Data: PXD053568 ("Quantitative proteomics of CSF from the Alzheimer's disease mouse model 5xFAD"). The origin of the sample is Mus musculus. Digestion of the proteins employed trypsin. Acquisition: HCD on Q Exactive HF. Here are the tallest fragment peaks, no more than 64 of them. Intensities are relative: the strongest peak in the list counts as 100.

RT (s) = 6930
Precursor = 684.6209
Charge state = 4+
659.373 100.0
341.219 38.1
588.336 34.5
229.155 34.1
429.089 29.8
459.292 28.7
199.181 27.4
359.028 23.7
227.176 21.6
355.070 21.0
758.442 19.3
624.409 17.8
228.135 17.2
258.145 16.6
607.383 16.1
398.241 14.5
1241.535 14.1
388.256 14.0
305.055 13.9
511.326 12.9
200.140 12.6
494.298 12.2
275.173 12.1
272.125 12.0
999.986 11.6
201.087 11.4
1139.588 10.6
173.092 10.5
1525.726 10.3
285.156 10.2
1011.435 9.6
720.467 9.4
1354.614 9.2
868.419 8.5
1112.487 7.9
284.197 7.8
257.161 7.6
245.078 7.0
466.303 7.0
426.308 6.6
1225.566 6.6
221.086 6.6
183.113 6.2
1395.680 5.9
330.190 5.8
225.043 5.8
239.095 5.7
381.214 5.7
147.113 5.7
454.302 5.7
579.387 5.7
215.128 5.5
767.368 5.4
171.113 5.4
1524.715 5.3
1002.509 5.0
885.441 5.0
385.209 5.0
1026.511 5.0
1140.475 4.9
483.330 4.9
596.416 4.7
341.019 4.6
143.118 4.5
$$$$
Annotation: 147.113 y1 +K | 275.173 y2 +Q | 388.256 y3 +L | 459.292 y4 +A | 588.336 y5 +E | 659.373 y6 +A | 330.190 y6^2+ | 758.442 y7 +V | 1002.509 y9 +DE | 999.986 y18^2+ | 227.176 b2 +LL | 341.219 b3 +N | 454.302 b4 +L | 511.326 b5 +G | 624.409 b6 +L | 257.161 y2-H2O | 258.145 y2-NH3 | 494.298 b5-NH3 | 607.383 b6-NH3 | 720.467 b7-NH3 | 199.181 a2 | 426.308 a4 | 483.330 a5 | 596.416 a6 | 143.118 int. LG-CO | 171.113 int. LG | 173.092 int. AE-CO | 200.140 int. LN-CO | 201.087 int. AE | 228.135 int. LN | 245.078 int. ED | 272.125 int. AEA | 284.197 int. LGL | 285.156 int. NLG | 385.209 int. AEAL | 398.241 int. LNLG
Proposed sequence: LLNLGLITESQAHTLEDEVAEALQK [confident, 99%]
Modified residues: none
Chemical formula: C119H199N31O42
Theoretical neutral mass: 2734.4389 Da
Precursor mass error: +5.7 ppm
Bond coverage: 14 of 24
Measured neutral mass: 2734.454 Da
Residues whose order the peaks leave open: T8-E16, D17-E18